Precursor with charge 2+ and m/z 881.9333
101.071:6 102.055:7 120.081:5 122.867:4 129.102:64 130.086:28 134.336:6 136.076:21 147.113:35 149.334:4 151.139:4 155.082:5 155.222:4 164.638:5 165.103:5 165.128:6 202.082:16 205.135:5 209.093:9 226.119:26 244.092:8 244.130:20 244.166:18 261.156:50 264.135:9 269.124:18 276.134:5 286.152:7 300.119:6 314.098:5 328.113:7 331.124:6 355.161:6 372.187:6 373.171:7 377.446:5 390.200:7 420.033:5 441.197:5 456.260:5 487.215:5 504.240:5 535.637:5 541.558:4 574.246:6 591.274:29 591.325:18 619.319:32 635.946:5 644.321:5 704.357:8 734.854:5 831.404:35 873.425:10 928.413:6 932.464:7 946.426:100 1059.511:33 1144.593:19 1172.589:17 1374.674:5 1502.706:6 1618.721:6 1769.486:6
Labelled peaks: 147.113 y1, 261.156 y2, 390.200 y3, 504.240 y4, 591.274 y5, 704.357 y6, 932.464 y8, 286.152 b2, 456.260 b4, 619.319 b5, 831.404 b7, 946.426 b8, 1059.511 b9, 1172.589 b10, 1502.706 b13, 129.102 y1-H2O, 130.086 y1-NH3, 244.130 y2-NH3, 372.187 y3-H2O, 373.171 y3-NH3, 487.215 y4-NH3, 574.246 y5-NH3, 269.124 b2-NH3, 928.413 b8-H2O, 102.055 a1, 591.325 a5, 1144.593 a10, 873.425 prec-NH3²⁺, 202.082 internal SN, 244.092 internal NE, 328.113 internal PDD, 331.124 internal SNE, 441.197 internal PDDI, 136.076 Y immonium
Candidate: ERIGYPDDIISNENK (near certain)
Mods: none; Chemical formula: C75H119N21O28; Calculated mass: 1761.8533 Da; Mass error: -0.7 ppm; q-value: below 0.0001; Protein: Neprilysin (Mme, Q61391); Species: Mus musculus; Measured neutral mass: 1761.852 Da; Order not fixed by the main ion series: E1-R2, I3-G4, P6-D7

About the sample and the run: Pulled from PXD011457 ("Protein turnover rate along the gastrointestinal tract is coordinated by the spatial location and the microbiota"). The sample originates from Mus musculus. Recorded for this sample: fraction: SAX fraction pH 3. The proteins underwent trypsin digestion. Fragmentation used: HCD.